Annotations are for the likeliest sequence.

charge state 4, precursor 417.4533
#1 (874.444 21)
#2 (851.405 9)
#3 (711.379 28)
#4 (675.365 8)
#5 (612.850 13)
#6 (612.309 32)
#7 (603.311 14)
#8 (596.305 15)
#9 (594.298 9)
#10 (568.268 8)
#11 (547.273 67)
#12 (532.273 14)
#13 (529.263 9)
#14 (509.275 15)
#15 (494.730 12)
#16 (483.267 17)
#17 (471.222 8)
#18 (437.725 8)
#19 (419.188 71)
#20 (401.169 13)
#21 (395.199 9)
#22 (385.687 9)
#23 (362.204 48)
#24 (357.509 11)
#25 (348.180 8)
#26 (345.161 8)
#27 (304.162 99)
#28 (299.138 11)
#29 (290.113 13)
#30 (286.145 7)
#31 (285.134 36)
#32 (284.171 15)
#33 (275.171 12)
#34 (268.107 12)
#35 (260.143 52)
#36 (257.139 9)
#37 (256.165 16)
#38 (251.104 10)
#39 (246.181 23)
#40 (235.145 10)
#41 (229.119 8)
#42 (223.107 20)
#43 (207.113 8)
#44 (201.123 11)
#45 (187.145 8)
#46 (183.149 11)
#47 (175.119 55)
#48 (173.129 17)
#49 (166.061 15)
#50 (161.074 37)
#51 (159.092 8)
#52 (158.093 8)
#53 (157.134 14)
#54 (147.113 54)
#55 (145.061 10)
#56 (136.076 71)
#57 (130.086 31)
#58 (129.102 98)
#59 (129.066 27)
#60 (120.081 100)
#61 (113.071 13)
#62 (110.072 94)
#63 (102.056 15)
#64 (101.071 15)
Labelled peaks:
- y1 +R, 175.119
- y2 +E, 304.162
- y3 +D, 419.188
- y4 +L, 532.273
- y5 +A, 603.311
- b2 +FH, 285.134
- b10++, 568.268
- y1-NH3, 158.093
- y9-NH3++, 529.263
- a2, 257.139
- Imm-E, 102.056
- Imm-H, 110.072
- Imm-F, 120.081
Suggested sequence: FHGNHDKVEALDER
Certainty: 90%
Lower-ranked matches: none close
Cleavages seen: 6 of 13
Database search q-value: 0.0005
Taxon: Saccharomyces cerevisiae
Cleavage: one end was not made by the enzyme

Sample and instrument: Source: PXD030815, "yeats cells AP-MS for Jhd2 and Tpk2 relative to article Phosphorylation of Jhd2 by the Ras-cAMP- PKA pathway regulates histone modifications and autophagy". Species of origin: Saccharomyces cerevisiae. Protein cleavage by trypsin. Fragmentation: HCD; instrument: Q Exactive HF.